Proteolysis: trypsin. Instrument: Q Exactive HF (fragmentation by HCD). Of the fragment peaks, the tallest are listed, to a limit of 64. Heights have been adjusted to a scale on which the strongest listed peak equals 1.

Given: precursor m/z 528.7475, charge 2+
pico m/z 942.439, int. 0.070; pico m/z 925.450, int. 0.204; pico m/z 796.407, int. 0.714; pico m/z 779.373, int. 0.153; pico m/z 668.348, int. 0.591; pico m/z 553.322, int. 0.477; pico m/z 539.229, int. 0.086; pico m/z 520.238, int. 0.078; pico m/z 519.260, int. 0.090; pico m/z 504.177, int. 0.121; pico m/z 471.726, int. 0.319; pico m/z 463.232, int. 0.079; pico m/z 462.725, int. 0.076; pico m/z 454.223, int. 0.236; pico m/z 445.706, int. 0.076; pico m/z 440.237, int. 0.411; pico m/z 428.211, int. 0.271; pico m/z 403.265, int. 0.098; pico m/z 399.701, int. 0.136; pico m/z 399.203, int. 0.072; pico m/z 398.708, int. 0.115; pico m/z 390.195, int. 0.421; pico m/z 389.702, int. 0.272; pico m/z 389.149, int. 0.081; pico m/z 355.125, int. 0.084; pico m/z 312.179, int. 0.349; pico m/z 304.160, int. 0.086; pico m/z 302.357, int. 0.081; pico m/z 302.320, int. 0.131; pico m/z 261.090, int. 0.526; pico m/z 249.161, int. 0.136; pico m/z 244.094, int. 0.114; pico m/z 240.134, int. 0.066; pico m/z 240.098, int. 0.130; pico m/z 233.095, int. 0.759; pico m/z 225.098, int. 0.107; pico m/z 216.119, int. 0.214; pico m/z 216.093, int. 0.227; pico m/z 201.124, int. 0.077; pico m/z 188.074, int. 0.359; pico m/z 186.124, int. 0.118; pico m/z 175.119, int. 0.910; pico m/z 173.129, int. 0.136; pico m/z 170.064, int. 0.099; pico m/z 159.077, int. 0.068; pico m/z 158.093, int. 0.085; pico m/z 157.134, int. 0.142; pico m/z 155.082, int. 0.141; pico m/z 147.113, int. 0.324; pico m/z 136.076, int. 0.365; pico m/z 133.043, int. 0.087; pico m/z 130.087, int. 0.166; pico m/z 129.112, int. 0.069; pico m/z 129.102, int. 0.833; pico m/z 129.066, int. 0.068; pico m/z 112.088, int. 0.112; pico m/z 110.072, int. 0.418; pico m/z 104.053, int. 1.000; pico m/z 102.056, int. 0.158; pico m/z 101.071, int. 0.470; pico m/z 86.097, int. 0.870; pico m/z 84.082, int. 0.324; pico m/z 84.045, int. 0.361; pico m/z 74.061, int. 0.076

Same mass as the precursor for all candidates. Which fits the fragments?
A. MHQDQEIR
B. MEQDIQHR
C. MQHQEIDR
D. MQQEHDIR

B
Series b and y, matched ions: 3 for A, 12 for B, 4 for C and 4 for D.

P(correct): 0.99
Peak annotations:
imm. M	104.053
y1+	175.119
imm. L/I	86.097
a2+	233.095
y6+	796.407
y5+	668.348
b2+	261.090
y4+	553.322
imm. Q	101.071
y6-NH3++	390.195
imm. H	110.072
y3+	440.237
imm. E-H2O	84.045
y2+	312.179
y6-H2O++	389.702
y7-H2O++	454.223
y7+	925.450
imm. E	102.056
y6-NH3+	779.373
b4+	504.177
y6++	398.708
internal-QD	244.094
imm. R-NH3	112.088
y1-NH3+	158.093
b3+	389.149
y7++	463.232
prec-NH3++	520.238
imm. R	129.112